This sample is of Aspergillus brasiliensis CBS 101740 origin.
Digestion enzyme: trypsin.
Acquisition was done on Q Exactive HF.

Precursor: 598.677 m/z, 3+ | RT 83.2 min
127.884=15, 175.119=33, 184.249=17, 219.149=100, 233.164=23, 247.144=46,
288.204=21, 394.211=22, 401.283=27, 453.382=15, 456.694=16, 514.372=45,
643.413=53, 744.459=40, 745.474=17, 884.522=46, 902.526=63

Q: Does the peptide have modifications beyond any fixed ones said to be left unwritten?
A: No reportable modification.

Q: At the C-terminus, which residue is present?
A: R = arginine.

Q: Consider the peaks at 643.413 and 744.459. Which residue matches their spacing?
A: Gap of 101.046 observed, consistent with residue mass 101.048 for threonine (T).

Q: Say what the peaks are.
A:
175.119 y1 +R
288.204 y2 +L
401.283 y3 +L
514.372 y4 +I
643.413 y5 +E
744.459 y6 +T
902.526 y8 +GT
247.144 b2 +FV
394.211 b3 +F
884.522 y8-H2O
219.149 a2

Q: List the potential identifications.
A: FVFLGAGSIGTTEILLR
Certainty: 99%
Competing matches: none found

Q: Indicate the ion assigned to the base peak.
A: The peak at m/z 219.149 comes from a2, that is, the first 2 residues (FV), charge 1+, minus CO.